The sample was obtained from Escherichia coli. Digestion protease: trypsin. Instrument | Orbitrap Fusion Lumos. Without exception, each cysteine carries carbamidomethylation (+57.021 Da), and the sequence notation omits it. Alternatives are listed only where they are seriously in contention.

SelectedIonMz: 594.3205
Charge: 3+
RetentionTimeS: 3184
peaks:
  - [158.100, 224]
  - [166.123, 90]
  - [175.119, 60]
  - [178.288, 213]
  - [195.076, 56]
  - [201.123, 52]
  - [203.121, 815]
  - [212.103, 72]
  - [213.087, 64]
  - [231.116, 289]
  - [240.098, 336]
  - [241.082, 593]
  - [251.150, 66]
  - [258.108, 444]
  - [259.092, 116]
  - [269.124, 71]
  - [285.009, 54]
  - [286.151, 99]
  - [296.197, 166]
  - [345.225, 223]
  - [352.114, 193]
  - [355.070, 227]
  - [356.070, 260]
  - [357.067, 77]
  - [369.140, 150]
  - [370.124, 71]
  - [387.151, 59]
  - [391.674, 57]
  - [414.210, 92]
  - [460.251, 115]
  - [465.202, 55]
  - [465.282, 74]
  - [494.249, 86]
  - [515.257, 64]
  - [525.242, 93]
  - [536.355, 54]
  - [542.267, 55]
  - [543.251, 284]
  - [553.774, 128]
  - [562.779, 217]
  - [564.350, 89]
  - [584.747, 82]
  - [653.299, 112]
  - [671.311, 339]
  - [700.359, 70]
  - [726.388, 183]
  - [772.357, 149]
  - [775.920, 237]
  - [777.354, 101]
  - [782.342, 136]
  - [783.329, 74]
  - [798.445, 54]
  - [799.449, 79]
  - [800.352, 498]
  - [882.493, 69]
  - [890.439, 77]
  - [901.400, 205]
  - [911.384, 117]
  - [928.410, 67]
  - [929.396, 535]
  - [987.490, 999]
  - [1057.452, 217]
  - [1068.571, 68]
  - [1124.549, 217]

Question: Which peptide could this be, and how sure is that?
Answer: MVVTLIHPIAMDDGLR
Conf.: 0.99

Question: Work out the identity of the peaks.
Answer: 175.119 = y1, 345.225 = y3, 460.251 = y4, 777.354 = y7, 890.439 = y8, 987.490 = y9, 494.249 = y9^2, 1124.549 = y10, 562.779 = y10^2, 726.388 = y13^2, 775.920 = y14^2, 231.116 = b2, 553.774 = y10-H2O^2, 203.121 = a2, 465.282 = int TLIH

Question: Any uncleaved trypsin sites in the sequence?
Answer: The peptide contains none.

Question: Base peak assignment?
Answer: m/z: 987.490 | Ion: y9 | Description: the last 9 residues (PIAMDDGLR), charge 1+